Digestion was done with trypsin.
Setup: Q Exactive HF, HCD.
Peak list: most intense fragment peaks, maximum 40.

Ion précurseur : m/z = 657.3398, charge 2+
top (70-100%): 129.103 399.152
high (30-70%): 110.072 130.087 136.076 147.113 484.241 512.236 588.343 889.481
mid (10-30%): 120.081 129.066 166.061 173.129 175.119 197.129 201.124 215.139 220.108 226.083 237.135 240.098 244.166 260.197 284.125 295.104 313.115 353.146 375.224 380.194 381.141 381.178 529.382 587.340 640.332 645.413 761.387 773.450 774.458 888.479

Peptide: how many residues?
Its length is 11 residues.

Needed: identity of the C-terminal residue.
That is lysine (K).

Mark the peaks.
y1 at 147.11, y4 at 529.38, y6 at 773.45, y7 at 888.48, b2 at 226.08, b3 at 313.12, y1-H2O at 129.10, y1-NH3 at 130.09, b3-H2O at 295.10

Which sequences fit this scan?
(pyro)-QNSLDEDLIRK, 99%

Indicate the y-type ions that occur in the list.
y1, y4, y6 and y7.

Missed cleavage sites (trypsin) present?
1, namely after R10.

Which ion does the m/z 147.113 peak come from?
The ion y1 accounts for m/z 147.113: the last residue (K), charge 1+.